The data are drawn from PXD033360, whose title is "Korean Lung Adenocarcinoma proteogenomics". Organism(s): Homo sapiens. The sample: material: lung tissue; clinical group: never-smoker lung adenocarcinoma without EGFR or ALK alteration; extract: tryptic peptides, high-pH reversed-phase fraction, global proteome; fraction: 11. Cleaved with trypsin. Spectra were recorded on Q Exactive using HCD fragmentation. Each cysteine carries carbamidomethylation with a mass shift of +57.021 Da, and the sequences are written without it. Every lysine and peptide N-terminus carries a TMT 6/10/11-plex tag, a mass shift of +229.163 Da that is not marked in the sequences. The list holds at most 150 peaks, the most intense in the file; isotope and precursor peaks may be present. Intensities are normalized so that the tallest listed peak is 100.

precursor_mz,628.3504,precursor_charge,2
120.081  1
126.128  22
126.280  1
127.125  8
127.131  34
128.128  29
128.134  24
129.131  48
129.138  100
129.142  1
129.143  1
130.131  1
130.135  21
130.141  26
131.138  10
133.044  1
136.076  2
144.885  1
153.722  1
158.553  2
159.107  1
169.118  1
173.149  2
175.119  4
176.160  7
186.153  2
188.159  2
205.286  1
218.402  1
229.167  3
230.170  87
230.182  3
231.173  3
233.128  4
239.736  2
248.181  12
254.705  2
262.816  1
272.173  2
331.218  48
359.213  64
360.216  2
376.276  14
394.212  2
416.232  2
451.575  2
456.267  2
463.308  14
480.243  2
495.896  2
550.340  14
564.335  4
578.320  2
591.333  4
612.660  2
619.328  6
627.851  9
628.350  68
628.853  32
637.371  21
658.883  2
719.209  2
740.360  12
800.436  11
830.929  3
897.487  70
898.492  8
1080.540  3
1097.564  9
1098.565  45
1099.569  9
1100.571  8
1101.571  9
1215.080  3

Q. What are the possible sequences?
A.
1. EPYSSSK: 99%

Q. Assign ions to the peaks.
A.
ion	m/z
tag reporter	126.128
tag reporter	127.125
tag reporter	127.131
tag reporter	128.128
tag reporter	128.134
tag reporter	129.131
tag reporter	129.138
tag reporter	129.142
tag reporter	129.143
tag reporter	130.131
tag reporter	130.135
tag reporter	130.141
tag reporter	131.138
imm(Y)	136.076
tag ion	230.170
tag ion iso1	231.173
a1+	331.218
b1+	359.213
b1+ iso1	360.216
y1+	376.276
b2+	456.267
y2+	463.308
y3+	550.340
a3+	591.333
b3+	619.328
precursor++	628.350
precursor++ iso1	628.853
y4+	637.371
y5+	800.436
y6+	897.487
y6+ iso1	898.492

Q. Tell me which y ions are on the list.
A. y1, y2, y3, y4, y5 and y6.

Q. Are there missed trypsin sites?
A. It has none.

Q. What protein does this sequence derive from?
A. 3-keto-steroid reductase/17-beta-hydroxysteroid dehydrogenase 7 (HSD17B7, P56937), residues 191 to 197.

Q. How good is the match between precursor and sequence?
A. Computed m/z 628.3504, giving +0.1 ppm error.